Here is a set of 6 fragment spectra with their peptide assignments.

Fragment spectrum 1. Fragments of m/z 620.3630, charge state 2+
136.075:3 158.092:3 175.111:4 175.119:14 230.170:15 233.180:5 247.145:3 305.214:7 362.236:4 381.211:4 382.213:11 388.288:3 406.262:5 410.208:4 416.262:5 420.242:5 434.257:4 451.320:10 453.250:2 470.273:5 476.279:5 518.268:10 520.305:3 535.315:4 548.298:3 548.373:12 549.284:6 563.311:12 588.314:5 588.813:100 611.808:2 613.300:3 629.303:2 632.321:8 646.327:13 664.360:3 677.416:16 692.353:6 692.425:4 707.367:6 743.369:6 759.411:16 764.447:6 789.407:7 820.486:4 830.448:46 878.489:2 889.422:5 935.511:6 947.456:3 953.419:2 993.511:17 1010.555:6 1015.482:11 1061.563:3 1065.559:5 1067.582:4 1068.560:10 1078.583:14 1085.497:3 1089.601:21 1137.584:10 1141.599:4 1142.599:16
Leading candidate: (+304.21)-GGGSPEK(+304.21)
Assignment confidence: good
Molecular formula: C41[13C]14H92N10[15N]4O17; Theoretical neutral mass: 1238.7116 Da; Bonds covered: 4 of 6; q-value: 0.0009
Peak labels:
136.075 3 unknown
158.092 3 unknown
175.111 4 unknown
175.119 14 unknown
230.170 15 unknown
233.180 5 unknown
247.145 3 unknown
305.214 7 intact tag
362.236 4 b1
381.211 4 unknown
382.213 11 unknown
388.288 3 unknown
406.262 5 unknown
410.208 4 unknown
416.262 5 unknown
420.242 5 unknown
434.257 4 unknown
451.320 10 y1
453.250 2 unknown
470.273 5 unknown
476.279 5 b3
518.268 10 unknown
520.305 3 unknown
535.315 4 a4
548.298 3 unknown
548.373 12 unknown
549.284 6 unknown
563.311 12 b4
588.314 5 unknown
588.813 100 unknown
611.808 2 unknown
613.300 3 unknown
629.303 2 unknown
632.321 8 unknown
646.327 13 unknown
664.360 3 unknown
677.416 16 y3
692.353 6 unknown
692.425 4 unknown
707.367 6 unknown
743.369 6 unknown
759.411 16 unknown
764.447 6 y4
789.407 7 b6
820.486 4 unknown
830.448 46 unknown
878.489 2 y6
889.422 5 unknown
935.511 6 unknown
947.456 3 unknown
953.419 2 unknown
993.511 17 unknown
1010.555 6 unknown
1015.482 11 unknown
1061.563 3 unknown
1065.559 5 unknown
1067.582 4 unknown
1068.560 10 unknown
1078.583 14 unknown
1085.497 3 unknown
1089.601 21 unknown
1137.584 10 unknown
1141.599 4 unknown
1142.599 16 unknown

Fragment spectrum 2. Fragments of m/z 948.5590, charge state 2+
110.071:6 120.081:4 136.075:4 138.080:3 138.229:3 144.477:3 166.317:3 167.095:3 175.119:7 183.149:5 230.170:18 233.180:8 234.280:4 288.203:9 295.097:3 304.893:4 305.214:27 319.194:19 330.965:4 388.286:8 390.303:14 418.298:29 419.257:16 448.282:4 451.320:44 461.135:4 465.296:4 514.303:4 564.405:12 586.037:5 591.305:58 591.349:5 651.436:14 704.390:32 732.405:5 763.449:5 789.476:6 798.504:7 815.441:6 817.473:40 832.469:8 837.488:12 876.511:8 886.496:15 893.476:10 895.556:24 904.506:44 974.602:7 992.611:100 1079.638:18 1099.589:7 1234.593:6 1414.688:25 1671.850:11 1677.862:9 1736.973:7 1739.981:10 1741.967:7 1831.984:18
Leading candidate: (+304.21)-NGDLLSPPFSLK(+304.21)
Assignment confidence: firm
Molecular formula: C75[13C]14H144N16[15N]4O24; Theoretical neutral mass: 1895.1013 Da; Bonds covered: 10 of 11; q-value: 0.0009
Peak labels:
110.071 6 unknown
120.081 4 imm(F)
136.075 4 unknown
138.080 3 unknown
138.229 3 unknown
144.477 3 unknown
166.317 3 unknown
167.095 3 unknown
175.119 7 unknown
183.149 5 unknown
230.170 18 unknown
233.180 8 unknown
234.280 4 unknown
288.203 9 unknown
295.097 3 unknown
304.893 4 unknown
305.214 27 intact tag
319.194 19 unknown
330.965 4 unknown
388.286 8 unknown
390.303 14 unknown
418.298 29 unknown
419.257 16 b1
448.282 4 a2
451.320 44 y1
461.135 4 unknown
465.296 4 unknown
514.303 4 unknown
564.405 12 y2
586.037 5 unknown
591.305 58 b3
591.349 5 unknown
651.436 14 y3
704.390 32 b4
732.405 5 unknown
763.449 5 unknown
789.476 6 a5
798.504 7 y4
815.441 6 unknown
817.473 40 b5
832.469 8 unknown
837.488 12 unknown
876.511 8 a6
886.496 15 b6-H2O
893.476 10 unknown
895.556 24 y5
904.506 44 b6
974.602 7 y6-H2O
992.611 100 y6
1079.638 18 y7
1099.589 7 unknown
1234.593 6 unknown
1414.688 25 unknown
1671.850 11 unknown
1677.862 9 unknown
1736.973 7 unknown
1739.981 10 unknown
1741.967 7 unknown
1831.984 18 unknown

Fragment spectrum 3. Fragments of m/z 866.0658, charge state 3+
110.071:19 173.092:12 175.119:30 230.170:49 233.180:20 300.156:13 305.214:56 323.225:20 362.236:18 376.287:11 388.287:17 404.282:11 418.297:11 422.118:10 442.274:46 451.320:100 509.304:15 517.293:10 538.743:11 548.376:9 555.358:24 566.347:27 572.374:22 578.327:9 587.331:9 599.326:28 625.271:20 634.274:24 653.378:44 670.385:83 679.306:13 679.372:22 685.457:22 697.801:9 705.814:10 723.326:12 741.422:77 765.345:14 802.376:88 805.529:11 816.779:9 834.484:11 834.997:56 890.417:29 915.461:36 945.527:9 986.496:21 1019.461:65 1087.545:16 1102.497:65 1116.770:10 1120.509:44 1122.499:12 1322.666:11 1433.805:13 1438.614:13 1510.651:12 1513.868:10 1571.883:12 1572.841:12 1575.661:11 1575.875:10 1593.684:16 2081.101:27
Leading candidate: [+304.2071]-HLDAC[+45.9877]ETM[+15.9949]GNATAIC[+45.9877]SDK[+304.2071]
Assignment confidence: good
Peak labels:
110.071 19 imm(H)
173.092 12 int AT
175.119 30 unknown
230.170 49 unknown
233.180 20 unknown
300.156 13 int LDA
305.214 56 intact tag
323.225 20 unknown
362.236 18 unknown
376.287 11 unknown
388.287 17 unknown
404.282 11 unknown
418.297 11 unknown
422.118 10 unknown
442.274 46 b1
451.320 100 y1
509.304 15 unknown
517.293 10 unknown
538.743 11 unknown
548.376 9 unknown
555.358 24 b2
566.347 27 y2
572.374 22 unknown
578.327 9 unknown
587.331 9 unknown
599.326 28 unknown
625.271 20 b8-H2O²⁺
634.274 24 b8²⁺
653.378 44 y3
670.385 83 b3
679.306 13 unknown
679.372 22 unknown
685.457 22 unknown
697.801 9 unknown
705.814 10 unknown
723.326 12 unknown
741.422 77 b4
765.345 14 unknown
802.376 88 y4
805.529 11 unknown
816.779 9 unknown
834.484 11 unknown
834.997 56 unknown
890.417 29 b5
915.461 36 y5
945.527 9 unknown
986.496 21 y6
1019.461 65 b6
1087.545 16 y7
1102.497 65 b7-H2O
1116.770 10 unknown
1120.509 44 b7
1122.499 12 unknown
1322.666 11 unknown
1433.805 13 unknown
1438.614 13 b10
1510.651 12 unknown
1513.868 10 unknown
1571.883 12 unknown
1572.841 12 unknown
1575.661 11 unknown
1575.875 10 unknown
1593.684 16 unknown
2081.101 27 unknown

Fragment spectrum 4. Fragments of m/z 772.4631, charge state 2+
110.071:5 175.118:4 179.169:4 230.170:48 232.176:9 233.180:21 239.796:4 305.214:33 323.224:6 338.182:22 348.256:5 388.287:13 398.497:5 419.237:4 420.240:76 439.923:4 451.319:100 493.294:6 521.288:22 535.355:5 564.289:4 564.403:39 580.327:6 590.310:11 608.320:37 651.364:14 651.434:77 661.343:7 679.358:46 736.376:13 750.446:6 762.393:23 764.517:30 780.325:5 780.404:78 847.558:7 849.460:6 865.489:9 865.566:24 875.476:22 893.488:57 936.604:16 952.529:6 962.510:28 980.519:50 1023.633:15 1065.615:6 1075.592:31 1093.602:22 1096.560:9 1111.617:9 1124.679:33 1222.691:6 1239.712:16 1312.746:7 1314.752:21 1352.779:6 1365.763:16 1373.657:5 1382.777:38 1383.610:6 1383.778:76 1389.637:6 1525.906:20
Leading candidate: (+304.21)-DTSATLSLK(+304.21)
Assignment confidence: firm
Molecular formula: C55[13C]14H120N12[15N]4O22; Theoretical neutral mass: 1542.9114 Da; Bonds covered: 8 of 8; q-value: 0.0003
Peak labels:
110.071 5 unknown
175.118 4 unknown
179.169 4 unknown
230.170 48 unknown
232.176 9 unknown
233.180 21 unknown
239.796 4 unknown
305.214 33 intact tag
323.224 6 unknown
338.182 22 unknown
348.256 5 unknown
388.287 13 unknown
398.497 5 unknown
419.237 4 unknown
420.240 76 b1
439.923 4 unknown
451.319 100 y1
493.294 6 a2
521.288 22 b2
535.355 5 unknown
564.289 4 unknown
564.403 39 y2
580.327 6 a3
590.310 11 b3-H2O
608.320 37 b3
651.364 14 a4
651.434 77 y3
661.343 7 b4-H2O
679.358 46 b4
736.376 13 unknown
750.446 6 unknown
762.393 23 b5-H2O
764.517 30 y4
780.325 5 unknown
780.404 78 b5
847.558 7 y5-H2O
849.460 6 unknown
865.489 9 a6
865.566 24 y5
875.476 22 b6-H2O
893.488 57 b6
936.604 16 y6
952.529 6 a7
962.510 28 b7-H2O
980.519 50 b7
1023.633 15 y7
1065.615 6 a8
1075.592 31 b8-H2O
1093.602 22 b8
1096.560 9 unknown
1111.617 9 unknown
1124.679 33 y8
1222.691 6 unknown
1239.712 16 unknown
1312.746 7 unknown
1314.752 21 unknown
1352.779 6 unknown
1365.763 16 unknown
1373.657 5 unknown
1382.777 38 unknown
1383.610 6 unknown
1383.778 76 unknown
1389.637 6 unknown
1525.906 20 unknown

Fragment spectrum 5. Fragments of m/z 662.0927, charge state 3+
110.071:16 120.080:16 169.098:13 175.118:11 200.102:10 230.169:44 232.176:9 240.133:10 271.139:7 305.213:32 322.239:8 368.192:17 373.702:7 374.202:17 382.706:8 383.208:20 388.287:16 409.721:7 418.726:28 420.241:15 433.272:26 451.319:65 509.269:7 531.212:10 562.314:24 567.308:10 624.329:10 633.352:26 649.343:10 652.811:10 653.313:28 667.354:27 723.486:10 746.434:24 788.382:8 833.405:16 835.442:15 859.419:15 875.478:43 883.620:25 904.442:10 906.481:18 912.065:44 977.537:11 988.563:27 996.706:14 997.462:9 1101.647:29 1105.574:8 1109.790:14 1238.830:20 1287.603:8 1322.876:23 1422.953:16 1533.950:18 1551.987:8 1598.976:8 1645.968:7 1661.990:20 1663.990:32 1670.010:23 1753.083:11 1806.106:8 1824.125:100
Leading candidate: (+304.21)-QEALELIK(+304.21)K(+304.21)
Assignment confidence: firm
Molecular formula: C72[13C]21H161N15[15N]6O24; Theoretical neutral mass: 1983.2550 Da; Bonds covered: 8 of 8; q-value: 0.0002
Peak labels:
110.071 16 unknown
120.080 16 unknown
169.098 13 unknown
175.118 11 unknown
200.102 10 unknown
230.169 44 unknown
232.176 9 unknown
240.133 10 unknown
271.139 7 unknown
305.213 32 intact tag
322.239 8 unknown
368.192 17 unknown
373.702 7 unknown
374.202 17 unknown
382.706 8 unknown
383.208 20 unknown
388.287 16 unknown
409.721 7 unknown
418.726 28 unknown
420.241 15 unknown
433.272 26 b1
451.319 65 y1
509.269 7 unknown
531.212 10 unknown
562.314 24 b2
567.308 10 unknown
624.329 10 unknown
633.352 26 b3
649.343 10 unknown
652.811 10 unknown
653.313 28 unknown
667.354 27 unknown
723.486 10 unknown
746.434 24 b4
788.382 8 unknown
833.405 16 unknown
835.442 15 unknown
859.419 15 unknown
875.478 43 b5
883.620 25 y2
904.442 10 unknown
906.481 18 unknown
912.065 44 unknown
977.537 11 unknown
988.563 27 b6
996.706 14 y3
997.462 9 unknown
1101.647 29 b7
1105.574 8 unknown
1109.790 14 y4
1238.830 20 y5
1287.603 8 unknown
1322.876 23 unknown
1422.953 16 y7
1533.950 18 b8
1551.987 8 y8
1598.976 8 unknown
1645.968 7 unknown
1661.990 20 unknown
1663.990 32 unknown
1670.010 23 unknown
1753.083 11 unknown
1806.106 8 unknown
1824.125 100 unknown

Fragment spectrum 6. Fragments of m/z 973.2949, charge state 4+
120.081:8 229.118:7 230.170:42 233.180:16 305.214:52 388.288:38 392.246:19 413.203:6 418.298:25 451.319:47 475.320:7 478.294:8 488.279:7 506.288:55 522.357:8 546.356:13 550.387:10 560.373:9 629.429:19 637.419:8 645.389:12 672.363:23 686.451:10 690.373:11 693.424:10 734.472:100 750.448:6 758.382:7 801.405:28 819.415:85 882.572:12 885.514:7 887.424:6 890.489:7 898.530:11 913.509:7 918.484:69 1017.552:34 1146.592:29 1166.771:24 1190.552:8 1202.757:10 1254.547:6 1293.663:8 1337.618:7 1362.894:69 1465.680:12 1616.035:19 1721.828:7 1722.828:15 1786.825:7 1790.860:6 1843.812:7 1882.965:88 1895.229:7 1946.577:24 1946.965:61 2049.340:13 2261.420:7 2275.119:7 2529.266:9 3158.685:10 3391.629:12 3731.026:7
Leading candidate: [+304.2071]-SNPSEVVEFSTC[+45.9877]PDK[+304.2071]PGVPVK[+304.2071]PSVK[+304.2071]
Assignment confidence: good
Peak labels:
120.081 8 imm(F)
229.118 7 int EV
230.170 42 unknown
233.180 16 unknown
305.214 52 intact tag
388.288 38 unknown
392.246 19 b1
413.203 6 int PSEV
418.298 25 unknown
451.319 47 y1
475.320 7 unknown
478.294 8 a2
488.279 7 b2-H2O
506.288 55 b2
522.357 8 unknown
546.356 13 unknown
550.387 10 y2
560.373 9 unknown
629.429 19 int PVK[+304.2071]
637.419 8 y3
645.389 12 int PDK[+304.2071]
672.363 23 b4-H2O
686.451 10 int K[+304.2071]PGV
690.373 11 b4
693.424 10 unknown
734.472 100 y4
750.448 6 unknown
758.382 7 unknown
801.405 28 b5-H2O
819.415 85 b5
882.572 12 int PGVPVK[+304.2071]
885.514 7 unknown
887.424 6 unknown
890.489 7 a6
898.530 11 int PDK[+304.2071]PGV
913.509 7 unknown
918.484 69 b6
1017.552 34 b7
1146.592 29 b8
1166.771 24 y5
1190.552 8 unknown
1202.757 10 unknown
1254.547 6 unknown
1293.663 8 b9
1337.618 7 unknown
1362.894 69 y7
1465.680 12 unknown
1616.035 19 y10
1721.828 7 unknown
1722.828 15 unknown
1786.825 7 unknown
1790.860 6 unknown
1843.812 7 unknown
1882.965 88 unknown
1895.229 7 unknown
1946.577 24 unknown
1946.965 61 unknown
2049.340 13 unknown
2261.420 7 unknown
2275.119 7 b15
2529.266 9 unknown
3158.685 10 unknown
3391.629 12 unknown
3731.026 7 unknown

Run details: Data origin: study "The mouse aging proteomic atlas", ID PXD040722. The sample under study is from Mus musculus. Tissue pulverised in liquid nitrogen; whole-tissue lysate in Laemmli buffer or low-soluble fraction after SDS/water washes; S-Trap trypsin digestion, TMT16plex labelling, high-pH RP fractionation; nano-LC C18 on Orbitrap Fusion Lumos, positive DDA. Enzyme: trypsin. Instrument of acquisition: Orbitrap Fusion Lumos.